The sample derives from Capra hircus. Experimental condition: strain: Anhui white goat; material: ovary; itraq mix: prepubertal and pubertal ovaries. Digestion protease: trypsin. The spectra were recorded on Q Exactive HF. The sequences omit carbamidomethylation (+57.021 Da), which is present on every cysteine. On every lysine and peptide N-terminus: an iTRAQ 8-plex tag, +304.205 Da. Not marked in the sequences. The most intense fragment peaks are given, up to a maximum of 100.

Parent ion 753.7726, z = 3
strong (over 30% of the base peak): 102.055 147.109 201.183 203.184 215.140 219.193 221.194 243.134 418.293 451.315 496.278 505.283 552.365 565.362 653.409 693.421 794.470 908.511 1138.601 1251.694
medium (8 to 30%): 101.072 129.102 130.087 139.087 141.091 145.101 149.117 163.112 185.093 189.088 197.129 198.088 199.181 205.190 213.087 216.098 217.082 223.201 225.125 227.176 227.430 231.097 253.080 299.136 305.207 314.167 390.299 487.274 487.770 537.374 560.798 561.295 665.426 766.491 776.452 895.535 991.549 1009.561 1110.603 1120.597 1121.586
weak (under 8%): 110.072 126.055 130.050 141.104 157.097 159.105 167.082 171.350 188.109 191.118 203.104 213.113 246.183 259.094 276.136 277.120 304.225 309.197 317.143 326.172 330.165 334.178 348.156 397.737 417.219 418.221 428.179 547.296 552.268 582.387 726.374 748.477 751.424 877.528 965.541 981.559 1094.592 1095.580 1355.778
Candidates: {"LFQTNTELLELTTK": "99%"}
PTMs: only the fixed ones
Calculated mass: 2258.2983 Da
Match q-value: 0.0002
Order not fixed by the main ion series: none
Peak annotations: 101.072 [immonium Q], 102.055 [immonium E], 185.093 [TT-H2O internal], 197.129 [LT-H2O internal], 198.088 [TN-H2O internal], 199.181 [LL-CO internal], 203.104 [TT internal], 213.087 [TE-H2O internal], 215.140 [LT internal], 216.098 [TN internal], 225.125 [EL-H2O internal], 227.176 [LL internal], 231.097 [TE internal], 243.134 [EL internal], 276.136 [FQ internal], 299.136 [TNT-H2O internal], 317.143 [TNT internal], 390.299 [a1+], 418.293 [b1+], 451.315 [y1+], 537.374 [a2+], 552.365 [y2+], 565.362 [b2+], 653.409 [y3+], 665.426 [a3+], 693.421 [b3+], 748.477 [y4-H2O+], 766.491 [y4+], 776.452 [b4-H2O+], 794.470 [b4+], 877.528 [y5-H2O+], 895.535 [y5+], 908.511 [b5+], 981.559 [a6+], 991.549 [b6-H2O+], 1009.561 [b6+], 1110.603 [a7+], 1120.597 [b7-H2O+], 1121.586 [b7-NH3+], 1138.601 [b7+], 1251.694 [b8+]